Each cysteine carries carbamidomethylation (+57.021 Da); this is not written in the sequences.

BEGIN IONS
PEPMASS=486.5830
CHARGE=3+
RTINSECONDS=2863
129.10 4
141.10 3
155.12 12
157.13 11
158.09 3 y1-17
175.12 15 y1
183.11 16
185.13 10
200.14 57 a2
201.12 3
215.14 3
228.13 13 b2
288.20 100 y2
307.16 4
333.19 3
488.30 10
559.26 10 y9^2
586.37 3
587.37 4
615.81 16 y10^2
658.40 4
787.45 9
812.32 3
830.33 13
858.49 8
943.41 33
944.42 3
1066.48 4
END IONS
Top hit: NLLEQEGRDDLR (prob. 90%)
Modifications: none | Calculated mass: 1456.7270 Da | Precursor mass error: +0.1 ppm | Matched intensity: 57% | Backbone bonds with an ion: 4 of 11 | Measured neutral mass: 1456.727 Da | Residues whose order the peaks leave open: N1-L2, E4-D10

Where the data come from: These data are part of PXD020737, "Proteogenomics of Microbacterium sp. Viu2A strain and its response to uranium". Origin (species): Microbacterium sp. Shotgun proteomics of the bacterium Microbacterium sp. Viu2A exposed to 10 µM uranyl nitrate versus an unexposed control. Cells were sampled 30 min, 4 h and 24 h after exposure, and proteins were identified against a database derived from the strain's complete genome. Sample conditions: strain: Viu2A. Digestion was done with trypsin. Instrument of acquisition: Q Exactive HF.